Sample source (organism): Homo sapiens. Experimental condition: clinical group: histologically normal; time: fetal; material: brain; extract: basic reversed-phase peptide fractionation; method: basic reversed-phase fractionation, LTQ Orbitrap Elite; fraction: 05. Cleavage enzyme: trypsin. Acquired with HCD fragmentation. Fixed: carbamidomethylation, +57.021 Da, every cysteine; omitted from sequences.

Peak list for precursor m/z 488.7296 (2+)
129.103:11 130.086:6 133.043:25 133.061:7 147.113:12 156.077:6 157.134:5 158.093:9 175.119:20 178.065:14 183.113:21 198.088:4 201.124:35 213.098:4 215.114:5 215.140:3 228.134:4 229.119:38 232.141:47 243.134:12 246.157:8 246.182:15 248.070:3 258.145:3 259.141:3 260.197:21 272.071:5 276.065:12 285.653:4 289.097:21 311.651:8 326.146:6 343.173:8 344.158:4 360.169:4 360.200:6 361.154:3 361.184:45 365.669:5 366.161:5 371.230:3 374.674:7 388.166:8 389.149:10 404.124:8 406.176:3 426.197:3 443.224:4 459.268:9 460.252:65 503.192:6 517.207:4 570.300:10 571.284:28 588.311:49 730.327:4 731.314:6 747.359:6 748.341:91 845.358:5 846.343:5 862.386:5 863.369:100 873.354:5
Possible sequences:
1. LDCQVQ[+0.9840]GR (confidence 0.99)
Modified residues: deamidation on Q6; Formula: C38H65N13O15S; Monoisotopic mass: 975.4444 Da; Precursor error: +0.3 ppm; Share of listed intensity explained: 74%; From protein: Neural cell adhesion molecule L1 (L1CAM, P32004); Protein positions: 352-359; Order not shown by the fragments: none
Peak assignments: Imm-C(cam) 133.043; y1-NH3+ 158.093; y1+ 175.119; a2+ 201.124; y2-NH3+ 215.114; QV internal 228.134; b2+ 229.119; y2+ 232.141; DC-CO internal 248.070; DC internal 276.065; CQ internal 289.097; y3-H2O+ 343.173; y3-NH3+ 344.158; a3+ 361.154; y3+ 361.184; y6-NH3++ 366.161; y6++ 374.674; CQV internal 388.166; b3+ 389.149; DCQ internal 404.124; y4-NH3+ 443.224; y4+ 460.252; DCQV internal 503.192; b4+ 517.207; y5-NH3+ 571.284; y5+ 588.311; y6-NH3+ 731.314; y6+ 748.341; y7-H2O+ 845.358; y7-NH3+ 846.343; y7+ 863.369